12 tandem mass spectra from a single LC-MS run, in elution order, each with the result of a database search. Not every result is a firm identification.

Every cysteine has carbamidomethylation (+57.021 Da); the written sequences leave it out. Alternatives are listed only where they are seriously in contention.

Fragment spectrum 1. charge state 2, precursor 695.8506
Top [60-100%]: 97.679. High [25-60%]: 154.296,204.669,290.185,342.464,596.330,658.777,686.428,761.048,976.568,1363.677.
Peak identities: {"686.428": "y6"}
Candidate: MCYLHAVDILR
Match confidence: 0.50
Alternatives: something unlisted - 0.50

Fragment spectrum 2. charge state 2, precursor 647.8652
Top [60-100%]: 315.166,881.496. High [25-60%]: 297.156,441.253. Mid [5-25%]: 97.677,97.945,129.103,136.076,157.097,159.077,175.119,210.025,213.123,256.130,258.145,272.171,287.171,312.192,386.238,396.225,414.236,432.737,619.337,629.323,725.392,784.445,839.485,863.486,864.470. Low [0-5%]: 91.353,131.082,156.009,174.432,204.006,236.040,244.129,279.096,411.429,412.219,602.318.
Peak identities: {"175.119": "y1", "244.129": "b2", "272.171": "y2"}
Candidate: KDVRGPEAAVPR
Match confidence: 0.45
Alternatives: something unlisted - 0.55

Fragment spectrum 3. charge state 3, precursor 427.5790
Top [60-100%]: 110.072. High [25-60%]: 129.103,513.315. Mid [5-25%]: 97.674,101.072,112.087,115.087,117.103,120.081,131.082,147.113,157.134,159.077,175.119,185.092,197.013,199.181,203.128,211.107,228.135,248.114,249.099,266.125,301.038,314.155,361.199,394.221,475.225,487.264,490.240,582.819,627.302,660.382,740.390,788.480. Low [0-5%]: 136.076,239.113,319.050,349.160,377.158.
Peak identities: {"101.072": "immonium Q", "110.072": "immonium H", "112.087": "immonium R-NH3", "120.081": "immonium F", "175.119": "y1", "211.107": "b2-NH3", "228.135": "b2", "266.125": "int. AGH", "394.221": "int. AGHK", "513.315": "y4", "582.819": "y10-NH3++", "660.382": "y5", "788.480": "y6"}
Candidate: VQAGHKFPQLR
Match confidence: 0.90
Formula: C58H93N19O14 | Error: +0.2 ppm | Protein: Uncharacterized protein (LtaPh_3023500, A0A640KM91)

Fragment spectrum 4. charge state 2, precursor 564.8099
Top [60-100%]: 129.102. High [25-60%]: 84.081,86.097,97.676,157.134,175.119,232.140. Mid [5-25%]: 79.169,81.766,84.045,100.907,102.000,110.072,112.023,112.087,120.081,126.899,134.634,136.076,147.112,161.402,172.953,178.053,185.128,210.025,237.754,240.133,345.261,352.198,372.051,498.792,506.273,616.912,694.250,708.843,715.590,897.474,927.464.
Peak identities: none
Candidate: unidentified

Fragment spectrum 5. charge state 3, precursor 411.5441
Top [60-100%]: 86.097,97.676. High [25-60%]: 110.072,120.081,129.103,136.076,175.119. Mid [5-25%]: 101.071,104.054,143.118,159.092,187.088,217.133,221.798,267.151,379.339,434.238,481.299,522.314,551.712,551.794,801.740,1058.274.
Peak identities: none
Candidate: unknown

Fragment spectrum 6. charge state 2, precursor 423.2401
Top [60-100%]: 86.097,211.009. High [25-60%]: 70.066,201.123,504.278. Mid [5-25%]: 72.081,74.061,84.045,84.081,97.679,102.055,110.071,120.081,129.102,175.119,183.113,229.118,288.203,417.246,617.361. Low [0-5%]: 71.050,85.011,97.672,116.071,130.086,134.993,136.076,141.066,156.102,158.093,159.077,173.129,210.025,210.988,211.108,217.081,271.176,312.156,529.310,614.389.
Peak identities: {"72.081": "immonium V", "84.045": "immonium E-H2O", "86.097": "immonium L/I", "102.055": "a1", "158.093": "y1-NH3", "175.119": "y1", "201.123": "a2", "211.108": "b2-H2O", "217.081": "int. SE", "229.118": "b2", "271.176": "y2-NH3", "288.203": "y2", "417.246": "y3", "504.278": "y4", "617.361": "y5"}
Candidate: EVLSELR
Match confidence: 0.90
Formula: C36H64N10O13 | Error: +0.3 ppm | Protein: 2-oxoisovalerate dehydrogenase subunit alpha (LtaPh_2116300, A0A640KG17)

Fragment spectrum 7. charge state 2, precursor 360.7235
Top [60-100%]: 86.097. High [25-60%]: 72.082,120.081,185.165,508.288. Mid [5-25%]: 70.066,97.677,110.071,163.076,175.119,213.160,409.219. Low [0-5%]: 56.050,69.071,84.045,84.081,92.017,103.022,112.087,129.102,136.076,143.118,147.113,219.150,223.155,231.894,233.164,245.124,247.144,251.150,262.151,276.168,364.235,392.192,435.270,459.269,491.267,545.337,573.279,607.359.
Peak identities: none
Candidate: not identified

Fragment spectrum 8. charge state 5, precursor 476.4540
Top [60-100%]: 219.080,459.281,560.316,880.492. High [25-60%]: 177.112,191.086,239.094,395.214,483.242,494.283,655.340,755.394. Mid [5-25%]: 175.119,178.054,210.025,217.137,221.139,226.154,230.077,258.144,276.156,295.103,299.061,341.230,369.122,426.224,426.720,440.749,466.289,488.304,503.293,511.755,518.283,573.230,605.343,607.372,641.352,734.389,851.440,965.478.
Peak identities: none
Candidate: no peptide assigned

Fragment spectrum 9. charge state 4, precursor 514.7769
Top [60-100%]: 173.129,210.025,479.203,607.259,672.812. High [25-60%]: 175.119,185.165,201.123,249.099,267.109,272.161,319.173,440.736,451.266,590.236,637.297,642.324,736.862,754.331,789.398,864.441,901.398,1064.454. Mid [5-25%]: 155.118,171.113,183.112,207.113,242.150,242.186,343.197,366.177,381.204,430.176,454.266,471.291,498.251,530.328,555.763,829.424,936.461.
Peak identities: none
Candidate: not identified
A peptide near this m/z would explain some peaks: LVEHYFFQCSRG (3+), giving y3 319.173, y4 479.203, y5 607.259, b5 642.324, y6 754.331, b6 789.398, y7 901.398, b7 936.461

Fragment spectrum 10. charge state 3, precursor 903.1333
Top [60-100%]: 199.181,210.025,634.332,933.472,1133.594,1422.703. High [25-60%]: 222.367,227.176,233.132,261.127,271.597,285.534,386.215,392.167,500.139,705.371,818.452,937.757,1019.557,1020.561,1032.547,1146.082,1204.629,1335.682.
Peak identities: none
Candidate: none found

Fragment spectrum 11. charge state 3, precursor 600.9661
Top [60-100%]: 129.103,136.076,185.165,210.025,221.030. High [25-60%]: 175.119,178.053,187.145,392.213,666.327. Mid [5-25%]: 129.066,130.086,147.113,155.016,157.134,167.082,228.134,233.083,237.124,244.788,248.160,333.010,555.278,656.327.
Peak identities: none
Candidate: no reliable match

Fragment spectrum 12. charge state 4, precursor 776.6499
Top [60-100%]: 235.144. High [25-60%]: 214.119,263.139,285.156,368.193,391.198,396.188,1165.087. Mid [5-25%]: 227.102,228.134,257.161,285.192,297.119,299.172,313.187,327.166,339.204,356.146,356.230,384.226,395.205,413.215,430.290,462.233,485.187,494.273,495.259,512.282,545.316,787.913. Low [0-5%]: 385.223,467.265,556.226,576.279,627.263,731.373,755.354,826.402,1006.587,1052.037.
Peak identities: none
Candidate: unidentified

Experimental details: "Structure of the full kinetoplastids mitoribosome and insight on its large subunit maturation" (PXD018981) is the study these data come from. Species listed for the study: Leishmania tarentolae and Trypanosoma cruzi cruzi. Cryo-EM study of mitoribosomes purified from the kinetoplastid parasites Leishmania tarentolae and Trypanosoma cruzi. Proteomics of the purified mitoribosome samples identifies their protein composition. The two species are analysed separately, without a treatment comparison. The proteins had been digested by trypsin. The fragmentation method was HCD, and the measurements were made on Q Exactive.